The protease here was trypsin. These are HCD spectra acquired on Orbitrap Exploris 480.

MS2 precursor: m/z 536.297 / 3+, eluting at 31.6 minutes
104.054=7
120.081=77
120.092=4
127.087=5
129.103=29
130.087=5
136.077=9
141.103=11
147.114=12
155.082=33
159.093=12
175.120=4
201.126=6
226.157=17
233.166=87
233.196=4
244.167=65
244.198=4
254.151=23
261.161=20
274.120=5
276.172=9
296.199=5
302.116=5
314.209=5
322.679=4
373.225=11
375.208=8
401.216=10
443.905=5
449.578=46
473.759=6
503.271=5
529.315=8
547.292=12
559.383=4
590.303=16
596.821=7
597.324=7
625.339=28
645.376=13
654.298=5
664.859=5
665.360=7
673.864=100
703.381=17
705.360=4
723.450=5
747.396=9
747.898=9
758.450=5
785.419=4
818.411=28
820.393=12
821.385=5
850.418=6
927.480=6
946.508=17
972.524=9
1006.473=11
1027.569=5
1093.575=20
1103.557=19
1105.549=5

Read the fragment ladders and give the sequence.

Taking the precursor at m/z 536.297 with its charge of 3+, we get a neutral mass of 1605.869 Da.

y series (read from the C-terminus; start 19.018, water plus a proton):
y1 147.114: +128.096 = K
y2 244.167: +97.053 = P
y3 375.208: +131.041 = M
y4 503.271: +128.063 = Q
y5 590.303: +87.032 = S
y6 703.381: +113.078 = L/I
y7 818.411: +115.030 = D
y8 946.508: +128.097 = K
y9 1093.575: +147.067 = F
Last y ion to whole peptide (MH+): 513.30 = a gap, not read here

The steps fix [gap 513.30]FKDLSQMPK, where a mass stands for residues that they leave open. L stands for leucine or isoleucine, which have the same mass.

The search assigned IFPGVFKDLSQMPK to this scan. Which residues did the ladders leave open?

513.30 Da is IFPGV, whose residues add up to 513.295.
Its calculated mass is 1605.859 Da, and the precursor gives 1605.869.

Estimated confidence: 99%
Fragment ions: M immonium at 104.054, F immonium at 120.081, PG-CO internal at 127.087, y1-H2O at 129.103, y1-NH3 at 130.087, y1 at 147.114, PG internal at 155.082, LS internal at 201.126, y2-H2O at 226.157, a2 at 233.166, y2 at 244.167, PGV internal at 254.151, b2 at 261.161, FK internal at 276.172, y3 at 375.208, y12^3+ at 449.578, y8^2+ at 473.759, y4 at 503.271, PGVFK internal at 529.315, y9^2+ at 547.292, y5 at 590.303, y10^2+ at 596.821, y10^2+ iso1 at 597.324, y11^2+ at 625.339, y12-H2O^2+ at 664.859, y12-NH3^2+ at 665.360, y12^2+ at 673.864, y6 at 703.381, y13^2+ at 747.396, y13^2+ iso1 at 747.898, y7 at 818.411, y8 at 946.508, y9 at 1093.575